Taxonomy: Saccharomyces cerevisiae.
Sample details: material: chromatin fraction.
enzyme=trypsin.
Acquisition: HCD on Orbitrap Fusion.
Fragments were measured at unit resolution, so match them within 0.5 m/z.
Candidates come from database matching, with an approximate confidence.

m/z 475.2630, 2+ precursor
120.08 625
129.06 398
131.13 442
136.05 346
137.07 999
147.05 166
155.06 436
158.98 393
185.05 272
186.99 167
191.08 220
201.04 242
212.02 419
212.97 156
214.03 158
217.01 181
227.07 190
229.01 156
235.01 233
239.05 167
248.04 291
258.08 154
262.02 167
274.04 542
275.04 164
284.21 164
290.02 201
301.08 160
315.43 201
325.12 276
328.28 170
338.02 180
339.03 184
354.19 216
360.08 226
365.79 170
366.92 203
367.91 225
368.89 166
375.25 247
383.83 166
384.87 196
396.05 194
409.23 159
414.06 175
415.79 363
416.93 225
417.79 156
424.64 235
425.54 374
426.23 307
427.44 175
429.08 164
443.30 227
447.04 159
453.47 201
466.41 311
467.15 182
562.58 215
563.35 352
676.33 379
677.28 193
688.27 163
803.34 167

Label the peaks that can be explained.
a2+ = 131.13, y1-H2O+ = 137.07, y1+ = 155.06, b2+ = 158.98, y2+ = 212.02, b3+ = 274.04, y3+ = 325.12, y4-NH3+ = 409.23, y8++ = 424.64, y4+ = 426.23, prec-H2O++ = 466.41, y5+ = 563.35, y6+ = 676.33, y6+ M+1 = 677.28

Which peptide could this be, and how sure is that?
TGDIHTLGK(+8)
Estimated confidence: very strong

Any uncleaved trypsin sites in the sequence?
Count: 0.

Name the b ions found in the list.
b2 and b3.

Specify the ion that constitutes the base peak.
The peak at m/z 137.07 belongs to y1-H2O+, i.e. the last residue (K), charge 1+ after loss of water.

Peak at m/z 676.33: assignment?
Peak m/z 676.33 -> y6+: the last 6 residues (IHTLGK), charge 1+.